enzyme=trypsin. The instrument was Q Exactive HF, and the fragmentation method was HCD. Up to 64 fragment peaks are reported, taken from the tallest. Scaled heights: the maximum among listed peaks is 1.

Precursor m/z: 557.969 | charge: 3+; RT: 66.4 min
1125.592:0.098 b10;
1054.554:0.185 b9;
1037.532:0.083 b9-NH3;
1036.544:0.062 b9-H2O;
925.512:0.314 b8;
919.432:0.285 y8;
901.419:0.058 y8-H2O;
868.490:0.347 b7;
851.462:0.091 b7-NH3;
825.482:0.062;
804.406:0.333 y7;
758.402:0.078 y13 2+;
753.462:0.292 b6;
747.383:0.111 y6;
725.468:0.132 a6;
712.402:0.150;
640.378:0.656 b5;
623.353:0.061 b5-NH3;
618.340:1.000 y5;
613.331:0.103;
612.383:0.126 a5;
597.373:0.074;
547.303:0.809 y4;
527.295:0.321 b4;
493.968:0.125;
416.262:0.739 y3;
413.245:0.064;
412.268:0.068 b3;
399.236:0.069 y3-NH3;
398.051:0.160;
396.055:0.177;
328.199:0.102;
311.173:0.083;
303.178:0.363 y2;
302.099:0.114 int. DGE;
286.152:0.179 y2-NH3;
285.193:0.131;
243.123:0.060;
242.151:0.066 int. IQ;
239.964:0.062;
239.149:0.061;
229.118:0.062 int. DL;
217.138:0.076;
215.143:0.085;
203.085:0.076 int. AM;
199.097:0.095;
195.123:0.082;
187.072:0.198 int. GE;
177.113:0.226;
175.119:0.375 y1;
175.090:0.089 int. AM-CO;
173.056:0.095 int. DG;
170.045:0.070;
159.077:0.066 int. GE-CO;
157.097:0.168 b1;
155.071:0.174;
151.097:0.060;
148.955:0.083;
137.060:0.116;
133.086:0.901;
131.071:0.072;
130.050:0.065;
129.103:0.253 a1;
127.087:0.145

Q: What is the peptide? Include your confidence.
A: [Carbamyl]-LVRDLLDGEAMIQR
How sure: strong

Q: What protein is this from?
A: Uncharacterized protein (NITINOP_2115, A0A0S4KTI3), residues 142 to 155.

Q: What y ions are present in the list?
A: y1, y2, y3, y4, y5, y6, y7, y8 and y13.

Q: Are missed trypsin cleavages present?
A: n = 1; after R3.

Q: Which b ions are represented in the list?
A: b1, b3, b4, b5, b6, b7, b8, b9 and b10.